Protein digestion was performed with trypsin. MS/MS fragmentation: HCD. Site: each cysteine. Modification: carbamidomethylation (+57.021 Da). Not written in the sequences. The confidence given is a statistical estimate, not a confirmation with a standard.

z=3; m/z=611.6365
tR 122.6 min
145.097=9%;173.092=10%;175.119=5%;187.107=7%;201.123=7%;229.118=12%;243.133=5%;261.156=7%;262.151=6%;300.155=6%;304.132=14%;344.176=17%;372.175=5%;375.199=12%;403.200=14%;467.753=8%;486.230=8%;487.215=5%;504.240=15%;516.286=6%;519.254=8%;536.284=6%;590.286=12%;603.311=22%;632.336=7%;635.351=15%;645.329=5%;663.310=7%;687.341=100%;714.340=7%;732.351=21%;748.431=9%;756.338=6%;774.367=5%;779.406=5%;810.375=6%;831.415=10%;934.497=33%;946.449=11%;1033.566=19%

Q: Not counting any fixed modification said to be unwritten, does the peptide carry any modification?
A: The answer is no.

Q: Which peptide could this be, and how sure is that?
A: TAMVIEELDVEVENNK
Chance of being right: 99%

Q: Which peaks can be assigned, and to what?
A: 145.097 a2 | 173.092 b2 | 261.156 y2 | 304.132 b3 | 372.175 internal IEE | 375.199 y3 | 403.200 b4 | 486.230 y4-H2O | 487.215 y4-NH3 | 504.240 y4 | 516.286 b5 | 603.311 y5 | 645.329 b6 | 714.340 y6-H2O | 732.351 y6 | 774.367 b7 | 831.415 y7 | 946.449 y8
Likely interfering peptide: LGIHDVIADVIPAQESR (3+, m/z 611.67): 175.119 y1 | 262.151 y2 | 519.254 y4 | 536.284 b5 | 590.286 y5 | 635.351 b6 | 687.341 y6 | 748.431 b7 | 934.497 b9 | 1033.566 b10